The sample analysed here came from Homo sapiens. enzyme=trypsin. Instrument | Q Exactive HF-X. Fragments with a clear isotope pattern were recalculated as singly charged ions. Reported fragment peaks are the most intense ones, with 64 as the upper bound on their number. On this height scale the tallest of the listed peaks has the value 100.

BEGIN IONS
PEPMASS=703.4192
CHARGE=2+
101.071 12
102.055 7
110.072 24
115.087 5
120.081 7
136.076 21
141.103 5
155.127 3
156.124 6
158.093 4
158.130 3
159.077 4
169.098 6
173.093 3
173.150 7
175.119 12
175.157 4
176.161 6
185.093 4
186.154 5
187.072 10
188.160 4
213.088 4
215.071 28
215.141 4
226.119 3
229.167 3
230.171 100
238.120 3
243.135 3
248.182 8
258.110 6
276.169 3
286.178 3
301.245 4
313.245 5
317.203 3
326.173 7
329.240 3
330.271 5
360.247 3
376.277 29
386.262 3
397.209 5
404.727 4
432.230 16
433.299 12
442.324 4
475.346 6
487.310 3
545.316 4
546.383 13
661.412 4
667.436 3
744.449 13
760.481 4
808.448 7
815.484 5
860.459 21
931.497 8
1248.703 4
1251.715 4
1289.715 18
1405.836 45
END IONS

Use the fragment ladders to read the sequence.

The precursor's neutral mass is 1404.824 Da, given m/z 703.4192 and charge 2+.

In the y series, reading runs from the C-terminus and begins at water plus a proton (19.018):
y1 376.277: +357.259 = K(+229.16)
y2 475.346: +99.069 = V
y3 546.383: +71.037 = A
y4 661.412: +115.029 = D
y5 760.481: +99.069 = V
From the end of the y ladder to the whole peptide (MH+): 645.35 = a gap, left open

The b-ion series, read from the N-terminus, with a start of 1.007 (one proton):
b1 317.203: +316.196 = S with the terminal +229.16
b2 432.230: +115.027 = D
b3 545.316: +113.086 = L/I
b 860.459: +315.143 = a gap, left open
b 931.497: +71.038 = A
What is left from the last b ion to MH+ less water: 456.32 = a gap consistent with K(+229.16) + V

The complement of y 760.481 lies 101.04 from b 545.316: T

The peptide (+229.16)-SDLTVDAVK(+229.16) is the match, with a theoretical mass of 1404.823 Da. The steps do not tell L from I, so the letters chosen there are not shown by the ladders.

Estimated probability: 0.99
Annotation: y1 (376.277), y2 (475.346), y3 (546.383), y4 (661.412), y5 (760.481), b1 (317.203), b2 (432.230), b3 (545.316), b6 (860.459), b7 (931.497), parent (1405.836), tag ion (230.171)